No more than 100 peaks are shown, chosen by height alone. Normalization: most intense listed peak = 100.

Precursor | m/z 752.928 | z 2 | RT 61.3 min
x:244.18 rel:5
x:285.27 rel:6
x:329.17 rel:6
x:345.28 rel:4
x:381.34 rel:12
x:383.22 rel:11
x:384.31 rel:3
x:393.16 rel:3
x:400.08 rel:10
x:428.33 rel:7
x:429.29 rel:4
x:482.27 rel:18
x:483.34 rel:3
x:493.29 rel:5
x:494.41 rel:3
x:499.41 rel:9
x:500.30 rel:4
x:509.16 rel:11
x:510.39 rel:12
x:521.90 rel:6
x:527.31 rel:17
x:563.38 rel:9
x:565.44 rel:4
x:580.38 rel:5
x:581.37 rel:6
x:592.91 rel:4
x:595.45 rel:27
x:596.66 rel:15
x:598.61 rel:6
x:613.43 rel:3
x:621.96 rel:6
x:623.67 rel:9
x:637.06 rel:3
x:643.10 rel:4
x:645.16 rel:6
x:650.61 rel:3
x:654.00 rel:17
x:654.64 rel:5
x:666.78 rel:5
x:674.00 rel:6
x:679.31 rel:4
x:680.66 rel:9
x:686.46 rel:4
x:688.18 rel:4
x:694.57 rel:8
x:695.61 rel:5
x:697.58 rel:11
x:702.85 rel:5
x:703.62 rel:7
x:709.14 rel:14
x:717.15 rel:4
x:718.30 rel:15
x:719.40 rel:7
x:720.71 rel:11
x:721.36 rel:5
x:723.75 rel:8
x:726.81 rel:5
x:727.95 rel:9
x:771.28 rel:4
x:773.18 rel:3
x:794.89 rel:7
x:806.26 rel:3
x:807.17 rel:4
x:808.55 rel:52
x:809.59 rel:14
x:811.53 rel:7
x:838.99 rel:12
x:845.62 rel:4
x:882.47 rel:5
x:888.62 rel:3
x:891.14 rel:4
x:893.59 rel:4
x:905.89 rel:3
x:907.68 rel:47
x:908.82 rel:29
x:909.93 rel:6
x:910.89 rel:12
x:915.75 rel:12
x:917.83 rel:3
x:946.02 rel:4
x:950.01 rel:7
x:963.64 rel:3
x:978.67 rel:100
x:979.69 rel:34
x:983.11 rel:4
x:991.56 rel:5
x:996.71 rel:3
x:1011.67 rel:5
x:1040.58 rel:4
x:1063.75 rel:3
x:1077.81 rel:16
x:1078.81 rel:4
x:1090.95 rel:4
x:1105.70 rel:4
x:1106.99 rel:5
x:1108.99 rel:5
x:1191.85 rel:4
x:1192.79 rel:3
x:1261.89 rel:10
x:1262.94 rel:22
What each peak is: y2 at 244.18, y3 at 381.34, b4 at 428.33, y4 at 494.41, a5 at 499.41, b5-NH3 at 510.39, b5 at 527.31, b6-H2O at 580.38, b6-NH3 at 581.37, y5 at 595.45, y12++ at 654.00, y6 at 694.57, y6 isotope at 695.61, b7 at 697.58, y7 at 808.55, y7 isotope at 809.59, b8 at 811.53, b9-NH3 at 893.59, y8 at 907.68, y8 isotope at 908.82, y9 at 978.67, y9 isotope at 979.69, b10 at 1011.67, y10 at 1077.81, y10 isotope at 1078.81, y11 at 1191.85, y11 isotope at 1192.79, b12 at 1261.89
Peptide call: VVDNVAVNVTIHPK, 99%
Modifications: none | Elemental formula: C67H113N19O20 | Matched intensity: 51% | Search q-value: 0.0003

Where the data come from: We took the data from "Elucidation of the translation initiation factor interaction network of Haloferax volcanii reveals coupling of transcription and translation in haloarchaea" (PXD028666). Species sampled: Haloferax volcanii. Recorded for this sample: material: cytoplasmic extract, nickel affinity eluate; extract: His6-tag co-affinity isolation, tryptic digest. The digestion used trypsin. How were the spectra acquired? On LTQ Orbitrap Velos, using CID. Low-resolution MS/MS; allow 0.5 m/z on fragment masses.